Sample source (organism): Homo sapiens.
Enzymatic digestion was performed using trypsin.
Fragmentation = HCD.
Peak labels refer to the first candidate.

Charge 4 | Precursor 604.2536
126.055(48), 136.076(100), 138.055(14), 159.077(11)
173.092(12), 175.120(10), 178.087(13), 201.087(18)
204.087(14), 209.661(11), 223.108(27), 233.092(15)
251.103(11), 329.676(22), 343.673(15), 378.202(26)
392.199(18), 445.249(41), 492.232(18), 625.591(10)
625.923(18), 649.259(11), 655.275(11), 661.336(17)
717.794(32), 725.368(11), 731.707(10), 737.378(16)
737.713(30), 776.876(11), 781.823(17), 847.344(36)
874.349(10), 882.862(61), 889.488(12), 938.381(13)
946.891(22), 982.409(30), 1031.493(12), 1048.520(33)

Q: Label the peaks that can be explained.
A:
175.120 y1 +R
649.259 y9^2+
717.794 y10^2+ +H
781.823 y11^2+ +Q
847.344 y12^2+ +M
882.862 y13^2+ +A
946.891 y14^2+ +Q
982.409 y15^2+ +A
655.275 y15^3+
251.103 b2 +YS
874.349 y13-NH3^2+
938.381 y14-NH3^2+
233.092 b2-H2O
223.108 a2
159.077 internal SA
173.092 internal AE-CO
201.087 internal AE
136.076 Y immonium

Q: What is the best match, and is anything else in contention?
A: YSAEAQAMQHQC[+57.0215]TC[+57.0215]C[+57.0215]QERR (prob. 99%)

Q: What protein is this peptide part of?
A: Mucin-5B (MUC5B, Q9HC84), residues 5691 to 5709.

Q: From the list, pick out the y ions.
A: y1, y9, y10, y11, y12, y13, y14 and y15.

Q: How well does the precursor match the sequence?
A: The m/z calculates to 604.2518, so the error is +3.0 ppm.